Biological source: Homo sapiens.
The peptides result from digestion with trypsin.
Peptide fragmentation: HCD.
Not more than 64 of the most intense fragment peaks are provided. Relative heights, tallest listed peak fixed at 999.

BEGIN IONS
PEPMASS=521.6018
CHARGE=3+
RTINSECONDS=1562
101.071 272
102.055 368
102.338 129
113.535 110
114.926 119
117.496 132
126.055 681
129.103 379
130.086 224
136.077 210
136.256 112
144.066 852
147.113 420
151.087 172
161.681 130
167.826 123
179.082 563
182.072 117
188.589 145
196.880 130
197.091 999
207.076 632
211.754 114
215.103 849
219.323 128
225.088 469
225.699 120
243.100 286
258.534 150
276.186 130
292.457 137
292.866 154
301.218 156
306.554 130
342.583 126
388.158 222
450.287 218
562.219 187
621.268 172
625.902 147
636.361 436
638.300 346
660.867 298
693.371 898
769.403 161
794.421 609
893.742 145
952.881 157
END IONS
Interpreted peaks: Imm-Q (101.071), Imm-E (102.055), y1-H2O (129.103), y1-NH3 (130.086), a1 (144.066), y1 (147.113), a2 (215.103), b2-H2O (225.088), b2 (243.100), y3 (450.287), y5 (636.361), b5-H2O (638.300), y11^2 (660.867), y6 (693.371), b6 (769.403), y7 (794.421)
Top candidate: (+42.01)-EAQERLTGDAFRK
Estimated confidence: 0.90
Also possible: none
Mods: acetylation on the N-terminus
Monoisotopic mass: 1561.7849 Da
Precursor neutral mass: 1561.784 Da
Stretches of unproven order: E1-A2, Q3-L6, D9-A10, F11-R12